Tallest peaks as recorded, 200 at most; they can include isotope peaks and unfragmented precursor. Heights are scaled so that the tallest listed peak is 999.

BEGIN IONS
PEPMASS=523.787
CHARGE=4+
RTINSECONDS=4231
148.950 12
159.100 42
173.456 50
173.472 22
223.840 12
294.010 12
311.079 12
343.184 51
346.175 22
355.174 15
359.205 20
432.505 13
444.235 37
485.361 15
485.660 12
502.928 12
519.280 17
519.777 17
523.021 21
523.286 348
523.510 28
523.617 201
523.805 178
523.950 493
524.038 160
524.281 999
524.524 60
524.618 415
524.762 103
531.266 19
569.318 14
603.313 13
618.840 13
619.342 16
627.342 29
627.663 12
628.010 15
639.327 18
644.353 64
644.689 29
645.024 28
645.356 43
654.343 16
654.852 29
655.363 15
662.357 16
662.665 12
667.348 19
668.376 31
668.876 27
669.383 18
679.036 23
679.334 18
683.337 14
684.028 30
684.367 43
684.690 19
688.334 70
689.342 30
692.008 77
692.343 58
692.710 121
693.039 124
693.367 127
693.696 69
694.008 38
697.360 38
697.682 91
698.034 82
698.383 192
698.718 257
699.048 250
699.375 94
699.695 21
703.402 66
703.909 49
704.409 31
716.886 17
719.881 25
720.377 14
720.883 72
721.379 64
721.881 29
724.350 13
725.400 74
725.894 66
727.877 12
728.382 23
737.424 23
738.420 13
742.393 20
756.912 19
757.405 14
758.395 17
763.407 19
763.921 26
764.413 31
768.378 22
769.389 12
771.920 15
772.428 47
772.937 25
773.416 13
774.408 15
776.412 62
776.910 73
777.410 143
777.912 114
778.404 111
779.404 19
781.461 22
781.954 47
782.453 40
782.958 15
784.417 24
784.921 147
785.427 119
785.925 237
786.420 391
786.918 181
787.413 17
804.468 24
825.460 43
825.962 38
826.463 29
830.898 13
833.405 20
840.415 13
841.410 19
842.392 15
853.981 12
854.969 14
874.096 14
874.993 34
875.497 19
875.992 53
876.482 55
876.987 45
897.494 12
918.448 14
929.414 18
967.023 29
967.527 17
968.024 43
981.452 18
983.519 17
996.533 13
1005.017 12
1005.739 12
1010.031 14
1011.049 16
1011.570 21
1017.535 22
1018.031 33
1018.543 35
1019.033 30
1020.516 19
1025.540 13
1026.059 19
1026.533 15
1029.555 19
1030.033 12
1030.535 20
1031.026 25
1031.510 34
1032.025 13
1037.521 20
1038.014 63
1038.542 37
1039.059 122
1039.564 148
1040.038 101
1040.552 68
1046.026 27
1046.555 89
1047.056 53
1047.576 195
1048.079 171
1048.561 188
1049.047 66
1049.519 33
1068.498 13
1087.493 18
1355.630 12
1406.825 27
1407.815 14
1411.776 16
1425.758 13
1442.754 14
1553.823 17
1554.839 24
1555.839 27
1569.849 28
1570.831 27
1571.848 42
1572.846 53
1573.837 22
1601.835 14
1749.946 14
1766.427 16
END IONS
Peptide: GSSPEGRRPPVVVNLSTSPR
Assignment confidence: 99%
Not ruled out: -
Modified residues: none | Calculated monoisotopic mass: 2091.1185 Da | Explained intensity: 9% | Backbone bonds with an ion: 12 of 19 | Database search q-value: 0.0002 | Source protein: Apical junction component 1 homolog (Ajm1, A2AJA9) | Position in protein: 482-501 | Order not shown by the fragments: S2-P4, E5-G6, R8-V11, S18-P19
Annotated peaks: z1 159.100, z3 343.184, c4 346.175, y3 359.205, z4 444.235, z5 531.266, c11^2+ 569.318, c12^2+ 618.840, c12^2+ isotope 619.342, z6 644.353, z6+H 645.356, c13^2+ 668.376, c13^2+ isotope 668.876, c13^2+ 2nd isotope 669.383, z13^2+ 703.402, z13^2+ isotope 703.909, z13^2+ 2nd isotope 704.409, c14^2+ 725.400, z7 758.395, y7 774.408, z14^2+ 781.461, c15^2+ 781.954, c15^2+ isotope 782.453, c15^2+ 2nd isotope 782.958, c16^2+ 825.460, c16^2+ isotope 825.962, c16^2+ 2nd isotope 826.463, c17^2+ 875.992, c19^2+ 968.024, z19^2+ 1010.031, z13+H 1406.825, c17-H 1749.946

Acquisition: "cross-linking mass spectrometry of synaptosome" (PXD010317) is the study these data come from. The sample originates from Mus musculus. Digested with trypsin. Instrument: LTQ Orbitrap Elite (fragmentation by ETD).